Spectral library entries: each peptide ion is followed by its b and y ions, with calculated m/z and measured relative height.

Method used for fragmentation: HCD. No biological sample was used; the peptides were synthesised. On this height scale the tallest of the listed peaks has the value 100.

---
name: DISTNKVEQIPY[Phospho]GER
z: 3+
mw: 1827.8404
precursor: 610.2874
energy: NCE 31
productMz: [175.12,229.12,316.15,351.14,361.18,407.68,604.21,649.81,659.34,701.27,706.83,757.36,758.40,800.87,814.35,887.45,942.41,1015.51,1071.45,1128.59,1170.52]
i: [5,15,2,47,2,4,4,3,5,100,5,5,4,42,11,6,1,13,9,2,7]
ion: ["y1","b2","b3","y5^2","y3","y6^2","y4","y10^2","b6","y5","y11^2","y12^2","b7","y13^2","y6","b8","y7","b9","y8","b10","y9"]

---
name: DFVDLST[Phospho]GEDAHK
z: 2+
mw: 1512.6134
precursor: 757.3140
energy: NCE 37
productMz: [147.11,263.10,284.17,355.21,362.17,470.24,477.20,656.30,924.35,1152.46]
i: [16,100,24,21,17,11,19,30,7,7]
ion: ["y1","b2","y2","y3","b3","y4","b4","y6","y8","y10"]

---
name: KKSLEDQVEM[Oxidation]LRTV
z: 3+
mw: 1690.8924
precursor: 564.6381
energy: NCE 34
productMz: [118.09,129.10,219.13,257.20,318.18,344.23,351.20,375.24,382.70,415.22,432.24,457.31,464.76,488.32,496.27,529.28,586.36,602.80,635.35,701.38,737.39,764.40,782.41,787.91,829.44,863.47,928.51,991.52,1057.55,1106.55]
i: [6,36,11,11,2,3,22,27,4,16,3,6,6,37,1,4,21,1,53,40,4,100,2,1,39,24,9,1,1,1]
ion: ["y1","b2^2","y2","b2","y5^2","b3","b6^2","y3","y6^2","b7^2","y7^2","b4","b8^2","y4","y8^2","b9^2","b5","b10^2","y5","b6","b12^2","y6","y13^2","b13^2","b7","y7","b8","y8","b9","y9"]

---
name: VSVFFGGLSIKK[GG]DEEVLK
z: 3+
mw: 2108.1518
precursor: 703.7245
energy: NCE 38
productMz: [147.11,187.11,260.20,286.18,359.27,488.31,551.81,608.35,617.35,651.87,708.41,732.38,736.92,765.43,838.96,912.50,974.52,1005.55,1102.61,1215.69,1302.73,1472.83,1529.85]
i: [72,100,94,13,24,13,10,5,23,18,12,25,13,49,33,28,44,9,46,21,28,6,10]
ion: ["y1","b2","y2","b3","y3","y4","y8^2","y9^2","y5","y10^2","y11^2","y6","y12^2","y13^2","y14^2","y15^2","y7","y17^2","y8","y9","y10","y12","y13"]